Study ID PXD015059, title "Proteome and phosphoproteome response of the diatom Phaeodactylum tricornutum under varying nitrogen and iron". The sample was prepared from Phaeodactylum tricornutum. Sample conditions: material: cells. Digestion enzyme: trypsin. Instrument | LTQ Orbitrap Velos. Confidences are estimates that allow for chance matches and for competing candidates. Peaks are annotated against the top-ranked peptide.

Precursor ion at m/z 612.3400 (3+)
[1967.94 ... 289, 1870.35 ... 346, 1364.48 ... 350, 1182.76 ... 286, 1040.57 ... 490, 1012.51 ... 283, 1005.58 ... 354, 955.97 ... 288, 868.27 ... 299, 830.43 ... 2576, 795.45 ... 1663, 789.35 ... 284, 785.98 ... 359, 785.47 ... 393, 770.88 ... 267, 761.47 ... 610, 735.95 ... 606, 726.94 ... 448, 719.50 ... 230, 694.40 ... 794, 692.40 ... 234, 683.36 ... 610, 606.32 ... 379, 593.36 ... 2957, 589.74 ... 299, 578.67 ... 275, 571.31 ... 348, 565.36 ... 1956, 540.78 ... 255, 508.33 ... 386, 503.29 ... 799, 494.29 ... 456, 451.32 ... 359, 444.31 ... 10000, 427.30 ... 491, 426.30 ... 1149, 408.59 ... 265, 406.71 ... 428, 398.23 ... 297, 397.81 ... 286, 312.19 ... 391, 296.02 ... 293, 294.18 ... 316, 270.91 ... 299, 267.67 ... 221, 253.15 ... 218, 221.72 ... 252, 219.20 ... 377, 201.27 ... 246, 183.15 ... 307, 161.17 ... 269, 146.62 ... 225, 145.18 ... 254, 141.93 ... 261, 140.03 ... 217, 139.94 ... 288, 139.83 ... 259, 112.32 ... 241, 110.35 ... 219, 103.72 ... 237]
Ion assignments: 451.32 [y1]; 565.36 [y3]; 694.40 [y4]; 795.45 [y5]; 398.23 [y5^2]; 1005.58 [y7]; 503.29 [y7^2]; 683.36 [b4]; 830.43 [b5]; 1040.57 [b7]; 494.29 [y7-H2O^2]; 294.18 [int. PIT-H2O]; 312.19 [int. PIT]
Sequence: [iTRAQ8plex]-GFSSFPITEGGK[iTRAQ8plex]
Estimated probability: 0.99
Monoisotopic mass: 1834.0086 Da
Precursor mass error: -5.7 ppm
Explained intensity: 28%
Bonds covered: 6 of 11
Source protein: CBS domain-containing protein (PTTT1_LOCUS1712, A0A8J9TCN4)
Location: 102-113
Organism: Phaeodactylum tricornutum
Order taken from the database: G1-S4, P6-I7